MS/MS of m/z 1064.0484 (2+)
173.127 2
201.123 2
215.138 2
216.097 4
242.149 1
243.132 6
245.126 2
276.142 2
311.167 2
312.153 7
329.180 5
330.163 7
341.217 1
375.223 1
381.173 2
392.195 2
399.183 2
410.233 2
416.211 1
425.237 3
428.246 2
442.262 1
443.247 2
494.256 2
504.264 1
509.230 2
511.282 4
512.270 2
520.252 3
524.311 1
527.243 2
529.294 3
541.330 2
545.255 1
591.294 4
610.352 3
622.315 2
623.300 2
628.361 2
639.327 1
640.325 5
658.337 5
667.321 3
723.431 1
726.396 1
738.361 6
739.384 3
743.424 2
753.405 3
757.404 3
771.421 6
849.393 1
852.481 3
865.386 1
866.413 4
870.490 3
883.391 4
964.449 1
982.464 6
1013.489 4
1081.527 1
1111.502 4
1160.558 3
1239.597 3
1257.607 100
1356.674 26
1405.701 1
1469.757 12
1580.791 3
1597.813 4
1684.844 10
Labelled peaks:
| m/z | ion |
|---|---|
| 375.223 | y3 +VEK |
| 504.264 | y4 +E |
| 591.294 | y5 +S |
| 738.361 | y6 +F |
| 866.413 | y7 +Q |
| 1013.489 | y8 +F |
| 1160.558 | y9 +F |
| 1257.607 | y10 +P |
| 1356.674 | y11 +V |
| 1469.757 | y12 +L |
| 1597.813 | y13 +Q |
| 1684.844 | y14 +S |
| 243.132 | b2 +IE |
| 330.163 | b3 +S |
| 443.247 | b4 +L |
| 658.337 | b6 +SQ |
| 771.421 | b7 +L |
| 870.490 | b8 +V |
| 849.393 | y7-NH3 |
| 1239.597 | y10-H2O |
| 1580.791 | y13-NH3 |
| 312.153 | b3-H2O |
| 425.237 | b4-H2O |
| 512.270 | b5-H2O |
| 640.325 | b6-H2O |
| 753.405 | b7-H2O |
| 852.481 | b8-H2O |
| 215.138 | a2 |
| 743.424 | a7 |
| 173.127 | int SL-CO |
| 201.123 | int SL |
| 216.097 | int SQ |
| 242.149 | int QL |
| 245.126 | int PF |
| 311.167 | int LSQ-H2O |
| 329.180 | int LSQ |
| 341.217 | int QLV |
| 392.195 | int PFF |
| 416.211 | int SLSQ |
| 428.246 | int SQLV |
| 442.262 | int LSQL |
| 520.252 | int PFFQ |
| 667.321 | int PFFQF |
Rank 1: IESLSQLVPFFQFSEVEK
Probability: 0.90
Also possible: -
Modified residues: none | Molecular formula: C100H151N21O30 | Error: -5.3 ppm | Explained intensity: 81% | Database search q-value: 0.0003 | Observed mass: 2126.082 Da | Order not shown by the fragments: I1-E2, V16-K18

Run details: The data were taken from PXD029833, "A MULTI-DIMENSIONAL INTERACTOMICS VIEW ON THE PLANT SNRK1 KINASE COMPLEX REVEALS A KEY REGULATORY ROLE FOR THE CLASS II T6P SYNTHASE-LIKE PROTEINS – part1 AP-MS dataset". The biological source of the sample is Arabidopsis thaliana. Proteins were proteolysed with trypsin.